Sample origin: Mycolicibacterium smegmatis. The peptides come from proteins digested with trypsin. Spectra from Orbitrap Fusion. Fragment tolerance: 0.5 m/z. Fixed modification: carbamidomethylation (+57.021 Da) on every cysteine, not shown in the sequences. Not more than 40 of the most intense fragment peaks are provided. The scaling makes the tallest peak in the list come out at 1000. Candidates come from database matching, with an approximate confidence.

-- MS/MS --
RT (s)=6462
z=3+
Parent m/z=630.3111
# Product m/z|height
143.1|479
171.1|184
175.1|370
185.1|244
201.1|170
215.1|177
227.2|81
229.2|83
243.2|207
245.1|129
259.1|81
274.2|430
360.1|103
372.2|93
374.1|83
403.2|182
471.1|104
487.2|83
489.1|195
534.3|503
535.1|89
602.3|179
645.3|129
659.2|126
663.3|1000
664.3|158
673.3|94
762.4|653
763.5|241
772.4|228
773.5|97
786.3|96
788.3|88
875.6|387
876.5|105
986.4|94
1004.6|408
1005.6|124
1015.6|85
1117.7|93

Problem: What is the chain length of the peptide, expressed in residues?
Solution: The peptide is 16 residues long.

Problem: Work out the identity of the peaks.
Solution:
175.1 y1
274.2 y2
403.2 y3
534.3 y4
663.3 y5
762.4 y6
875.6 y7
1004.6 y8
1117.7 y9
171.1 b2
201.1 b4++
659.2 b6
772.4 b7
645.3 y5-H2O
143.1 a2
535.1 y4 iso1
664.3 y5 iso1
763.5 y6 iso1
773.5 b7 iso1
876.5 y7 iso1
1005.6 y8 iso1

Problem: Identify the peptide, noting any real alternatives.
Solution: AVDDEELIELVEMEVR - 99%

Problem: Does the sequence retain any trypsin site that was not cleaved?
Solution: No.

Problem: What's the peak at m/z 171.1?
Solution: That peak, m/z 171.1, is b2: the first 2 residues (AV), charge 1+.

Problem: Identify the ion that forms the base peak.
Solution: It is y5 at m/z 663.3: the last 5 residues (EMEVR), charge 1+.